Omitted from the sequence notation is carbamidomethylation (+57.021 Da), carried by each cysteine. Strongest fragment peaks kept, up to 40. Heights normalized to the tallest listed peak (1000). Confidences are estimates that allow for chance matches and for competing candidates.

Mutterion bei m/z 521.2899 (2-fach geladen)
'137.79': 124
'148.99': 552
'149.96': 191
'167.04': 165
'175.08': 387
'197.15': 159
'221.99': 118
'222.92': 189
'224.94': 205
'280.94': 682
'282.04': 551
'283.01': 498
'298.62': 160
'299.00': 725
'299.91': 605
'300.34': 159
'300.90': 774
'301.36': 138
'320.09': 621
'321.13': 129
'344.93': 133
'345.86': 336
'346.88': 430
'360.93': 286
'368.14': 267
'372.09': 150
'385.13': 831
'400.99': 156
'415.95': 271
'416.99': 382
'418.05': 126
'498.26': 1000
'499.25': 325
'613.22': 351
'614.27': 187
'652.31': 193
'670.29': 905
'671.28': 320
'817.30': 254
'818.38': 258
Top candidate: (pyro)-QIFGDLPIR, probability 0.99
Modified residues: cyclisation to pyroglutamate on the N-terminus | Mass error: -0.2 ppm | Explained intensity: 39% | Cleavages seen: 6 of 8 | Precursor neutral mass: 1040.565 Da | Stretches of unproven order: Q1-I2, P7-I8
Ion assignments:
- y4, 498.26
- y6, 670.29
- y3, 385.13
- y1, 175.08
- y5, 613.22
- y4 13C, 499.25
- y6 13C, 671.28
- y3-NH3, 368.14
- y7, 817.30
- b2, 224.94
- y6-H2O, 652.31
- y5 13C, 614.27
- a2, 197.15
- b3, 372.09

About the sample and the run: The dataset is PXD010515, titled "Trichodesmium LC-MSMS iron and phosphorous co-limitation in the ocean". The sample was sourced from Trichodesmium erythraeum IMS101. Experimental condition: strain: IMS101. The proteins had been digested by trypsin. The instrument in this experiment was Orbitrap Fusion. Fragment masses are of low resolution, good to about 0.5 m/z.